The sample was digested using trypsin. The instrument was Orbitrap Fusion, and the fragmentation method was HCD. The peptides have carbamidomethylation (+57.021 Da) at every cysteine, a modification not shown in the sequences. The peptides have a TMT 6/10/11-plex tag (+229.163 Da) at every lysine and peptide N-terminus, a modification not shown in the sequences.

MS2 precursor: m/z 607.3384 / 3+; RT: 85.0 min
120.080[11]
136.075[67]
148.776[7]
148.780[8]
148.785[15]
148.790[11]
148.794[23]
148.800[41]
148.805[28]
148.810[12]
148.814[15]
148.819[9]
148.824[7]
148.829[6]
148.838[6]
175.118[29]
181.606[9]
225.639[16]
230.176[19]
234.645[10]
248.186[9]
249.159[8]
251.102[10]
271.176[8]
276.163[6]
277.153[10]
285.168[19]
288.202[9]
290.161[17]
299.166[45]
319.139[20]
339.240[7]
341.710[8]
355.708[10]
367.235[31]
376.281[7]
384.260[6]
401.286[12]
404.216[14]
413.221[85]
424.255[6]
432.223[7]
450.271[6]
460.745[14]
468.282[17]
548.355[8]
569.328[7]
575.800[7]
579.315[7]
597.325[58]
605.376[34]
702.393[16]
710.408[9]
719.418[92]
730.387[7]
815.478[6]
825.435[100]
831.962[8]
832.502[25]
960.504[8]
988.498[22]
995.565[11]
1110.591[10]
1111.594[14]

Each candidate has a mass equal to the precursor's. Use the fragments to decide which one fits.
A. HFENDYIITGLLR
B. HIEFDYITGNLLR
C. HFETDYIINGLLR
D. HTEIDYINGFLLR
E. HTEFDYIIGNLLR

D
How many b and y ions does each candidate match? 4 for A, 4 for B, 4 for C, 19 for D and 8 for E.

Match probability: 99%
Identified fragments: 120.080 = immonium F; 136.075 = immonium Y; 175.118 = y1; 225.639 = b2-H2O 2+; 234.645 = b2 2+; 271.176 = y2-NH3; 288.202 = y2; 290.161 = b3-H2O 2+; 299.166 = b3 2+; 319.139 = internal NGF; 339.240 = a1; 355.708 = b4 2+; 367.235 = b1; 384.260 = y3-NH3; 401.286 = y3; 404.216 = b5-H2O 2+; 413.221 = b5 2+; 432.223 = internal INGF; 450.271 = b2-H2O; 468.282 = b2; 548.355 = y4; 569.328 = a3; 579.315 = b3-H2O; 597.325 = b3; 605.376 = y5; 702.393 = y6-NH3; 710.408 = b4; 719.418 = y6; 815.478 = y7-NH3; 825.435 = b5; 832.502 = y7; 960.504 = a6; 988.498 = b6; 995.565 = y8; 1110.591 = y9